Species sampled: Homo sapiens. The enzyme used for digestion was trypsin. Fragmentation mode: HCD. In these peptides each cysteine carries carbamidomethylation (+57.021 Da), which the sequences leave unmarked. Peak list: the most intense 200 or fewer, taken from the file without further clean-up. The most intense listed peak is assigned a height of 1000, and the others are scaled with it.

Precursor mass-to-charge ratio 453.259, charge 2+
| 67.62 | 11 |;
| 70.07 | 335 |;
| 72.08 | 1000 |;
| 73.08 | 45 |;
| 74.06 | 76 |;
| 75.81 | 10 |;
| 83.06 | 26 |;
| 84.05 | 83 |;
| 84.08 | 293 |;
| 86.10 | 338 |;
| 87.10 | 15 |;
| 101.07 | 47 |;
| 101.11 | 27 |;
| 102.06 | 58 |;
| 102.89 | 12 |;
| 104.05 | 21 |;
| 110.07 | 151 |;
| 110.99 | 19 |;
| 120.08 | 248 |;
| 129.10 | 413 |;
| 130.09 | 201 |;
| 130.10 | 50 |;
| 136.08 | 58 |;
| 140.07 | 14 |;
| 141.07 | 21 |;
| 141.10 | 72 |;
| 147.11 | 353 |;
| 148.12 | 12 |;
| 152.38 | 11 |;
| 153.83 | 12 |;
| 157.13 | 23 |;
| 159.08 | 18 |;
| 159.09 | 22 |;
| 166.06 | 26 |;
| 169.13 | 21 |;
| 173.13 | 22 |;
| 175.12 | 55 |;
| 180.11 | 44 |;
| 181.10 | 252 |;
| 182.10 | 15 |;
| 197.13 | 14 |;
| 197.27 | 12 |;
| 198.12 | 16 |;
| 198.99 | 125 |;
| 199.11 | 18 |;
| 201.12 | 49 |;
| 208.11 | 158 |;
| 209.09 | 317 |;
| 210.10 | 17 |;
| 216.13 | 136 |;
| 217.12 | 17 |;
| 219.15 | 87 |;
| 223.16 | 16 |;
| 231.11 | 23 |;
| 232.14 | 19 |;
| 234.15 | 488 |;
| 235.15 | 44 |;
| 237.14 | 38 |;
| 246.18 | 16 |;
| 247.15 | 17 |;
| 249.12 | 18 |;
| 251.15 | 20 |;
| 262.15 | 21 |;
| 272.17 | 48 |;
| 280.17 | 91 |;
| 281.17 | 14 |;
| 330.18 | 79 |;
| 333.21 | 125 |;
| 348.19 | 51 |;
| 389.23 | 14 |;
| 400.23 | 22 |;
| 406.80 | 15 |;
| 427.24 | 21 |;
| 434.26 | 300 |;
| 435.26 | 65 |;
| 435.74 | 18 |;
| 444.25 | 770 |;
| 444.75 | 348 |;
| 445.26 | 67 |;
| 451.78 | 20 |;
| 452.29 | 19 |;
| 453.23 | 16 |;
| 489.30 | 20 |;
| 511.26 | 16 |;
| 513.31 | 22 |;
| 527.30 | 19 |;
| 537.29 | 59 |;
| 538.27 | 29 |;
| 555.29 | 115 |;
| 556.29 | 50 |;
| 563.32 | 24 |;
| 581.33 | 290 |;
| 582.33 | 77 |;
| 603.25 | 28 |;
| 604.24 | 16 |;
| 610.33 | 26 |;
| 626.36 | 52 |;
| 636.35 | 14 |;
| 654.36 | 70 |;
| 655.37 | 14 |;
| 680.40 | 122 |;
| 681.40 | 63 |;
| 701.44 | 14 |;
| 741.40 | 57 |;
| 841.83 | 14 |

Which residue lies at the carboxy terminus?
Lysine (K)

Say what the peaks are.
147.11 [y_1], 234.15 [y_2], 333.21 [y_3], 434.26 [y_4], 581.33 [y_5], 680.40 [y_6], 389.23 [y_7++], 129.10 [y_1-H2O], 130.09 [y_1-NH3], 216.13 [y_2-H2O], 217.12 [y_2-NH3], 563.32 [y_5-H2O], 208.11 [b_2-H2O], 209.09 [b_2-NH3], 555.29 [b_5-H2O], 654.36 [b_6-H2O], 741.40 [b_7-H2O], 101.07 [a_1], 198.12 [a_2], 444.25 [precursor-H2O++], 169.13 [internal PV-CO], 173.13 [internal TV-CO], 197.13 [internal PV], 201.12 [internal TV], 219.15 [internal VF-CO], 231.11 [internal FT-H2O], 247.15 [internal VF], 249.12 [internal FT], 330.18 [internal VFT-H2O], 348.19 [internal VFT], 70.07 [immonium P], 72.08 [immonium V], 74.06 [immonium T], 84.05 [immonium Q-NH3], 84.08 [immonium K-NH3], 101.11 [immonium K], 120.08 [immonium F], 73.08 [immonium V M+1], 148.12 [y_1 M+1], 210.10 [b_2-NH3 M+1], 235.15 [y_2 M+1], 444.75 [precursor-H2O++ M+1], 445.26 [precursor-H2O++ M+2], 582.33 [y_5 M+1], 655.37 [b_6-H2O M+1]

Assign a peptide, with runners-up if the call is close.
QPVFTVSK, 99%